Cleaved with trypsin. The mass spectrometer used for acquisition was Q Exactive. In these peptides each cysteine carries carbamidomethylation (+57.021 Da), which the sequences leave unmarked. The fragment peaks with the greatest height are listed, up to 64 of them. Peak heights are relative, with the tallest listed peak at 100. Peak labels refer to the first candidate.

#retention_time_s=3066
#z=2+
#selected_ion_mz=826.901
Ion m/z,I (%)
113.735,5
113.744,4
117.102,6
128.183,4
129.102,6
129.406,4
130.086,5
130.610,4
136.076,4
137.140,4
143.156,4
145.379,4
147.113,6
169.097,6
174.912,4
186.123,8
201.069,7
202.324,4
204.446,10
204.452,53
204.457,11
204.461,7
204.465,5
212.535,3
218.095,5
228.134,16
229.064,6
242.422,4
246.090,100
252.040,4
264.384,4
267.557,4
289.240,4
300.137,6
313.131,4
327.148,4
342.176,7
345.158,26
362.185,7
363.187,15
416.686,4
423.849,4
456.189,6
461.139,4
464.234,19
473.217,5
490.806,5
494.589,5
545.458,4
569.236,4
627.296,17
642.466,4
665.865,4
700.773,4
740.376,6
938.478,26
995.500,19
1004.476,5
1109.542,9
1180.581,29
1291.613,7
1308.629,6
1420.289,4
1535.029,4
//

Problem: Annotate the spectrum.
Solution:
147.113: y1 +K
363.187: y3 +SE
464.234: y4 +T
627.296: y5 +Y
740.376: y6 +L
938.478: y8 +PT
995.500: y9 +G
1109.542: y10 +N
1180.581: y11 +A
1308.629: y12 +Q
246.090: b2 +MN
345.158: b3 +V
473.217: b4 +Q
129.102: y1-H2O
130.086: y1-NH3
1291.613: y12-NH3
229.064: b2-NH3
327.148: b3-H2O
456.189: b4-NH3
218.095: a2
228.134: internal VQ
342.176: internal NVQ
136.076: immonium Y

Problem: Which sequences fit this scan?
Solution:
1. MNVQANGPTLYTSEK	confident, 99%

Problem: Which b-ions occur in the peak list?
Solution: b2, b3 and b4.

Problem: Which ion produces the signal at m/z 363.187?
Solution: m/z 363.187 is identified as y3, representing the last 3 residues (SEK), charge 1+.

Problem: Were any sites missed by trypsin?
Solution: None present.

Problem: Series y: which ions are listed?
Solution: y1, y3, y4, y5, y6, y8, y9, y10, y11 and y12.